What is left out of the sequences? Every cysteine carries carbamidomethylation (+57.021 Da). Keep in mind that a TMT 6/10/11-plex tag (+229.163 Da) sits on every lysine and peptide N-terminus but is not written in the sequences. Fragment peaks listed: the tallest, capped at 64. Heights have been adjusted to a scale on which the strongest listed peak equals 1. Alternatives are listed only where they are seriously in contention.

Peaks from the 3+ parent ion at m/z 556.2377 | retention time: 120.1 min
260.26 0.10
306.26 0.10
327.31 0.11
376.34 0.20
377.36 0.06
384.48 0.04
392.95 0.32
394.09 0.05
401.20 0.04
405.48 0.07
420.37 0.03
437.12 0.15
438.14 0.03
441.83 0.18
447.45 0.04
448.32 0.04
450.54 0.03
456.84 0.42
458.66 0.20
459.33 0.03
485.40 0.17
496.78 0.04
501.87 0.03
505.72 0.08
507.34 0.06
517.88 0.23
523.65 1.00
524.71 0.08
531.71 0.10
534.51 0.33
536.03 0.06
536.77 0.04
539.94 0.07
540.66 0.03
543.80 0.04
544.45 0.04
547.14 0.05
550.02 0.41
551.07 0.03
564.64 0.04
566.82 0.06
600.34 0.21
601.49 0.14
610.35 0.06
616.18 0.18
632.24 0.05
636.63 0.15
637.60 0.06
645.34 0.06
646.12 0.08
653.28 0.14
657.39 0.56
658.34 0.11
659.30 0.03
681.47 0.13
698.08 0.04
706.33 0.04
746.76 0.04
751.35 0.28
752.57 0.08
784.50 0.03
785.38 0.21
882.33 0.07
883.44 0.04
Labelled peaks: {"306.26": "y2", "437.12": "y3", "600.34": "y4", "657.39": "y5", "785.38": "y6", "458.66": "y7²⁺", "751.35": "b5", "376.34": "b5²⁺", "882.33": "b6", "441.83": "b6²⁺", "505.72": "b7²⁺", "534.51": "b8²⁺", "616.18": "b9²⁺", "681.47": "b10²⁺", "784.50": "b6-H3PO4", "456.84": "b7-H3PO4²⁺", "485.40": "b8-H3PO4²⁺", "566.82": "b9-H3PO4²⁺", "392.95": "b6-H3PO4²⁺ or y6²⁺", "523.65": "p-H3PO4³⁺", "438.14": "y3 isotope", "658.34": "y5 isotope", "883.44": "b6 isotope"}
Match: GPS(ph)AEMQGYMMR [firm]
Monoisotopic mass: 1665.6917 Da
Matched intensity: 63%
Cleavages seen: 6 of 11
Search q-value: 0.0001
From protein: Ras/Rap GTPase-activating protein SynGAP (Syngap1, F6SEU4)
Location: 750-761
Organism: Mus musculus
Observed mass: 1665.691 Da

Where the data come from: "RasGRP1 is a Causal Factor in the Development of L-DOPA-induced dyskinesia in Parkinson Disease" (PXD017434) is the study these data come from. Species of origin: Mus musculus. Sample details: material: striatum; treatment: L-DOPA; extract: phosphopeptide enrichment (Fe-NTA). Protein cleavage by trypsin. For these measurements the instrument was Orbitrap Fusion and fragmentation was done by CID. Fragment tolerance: 0.5 m/z.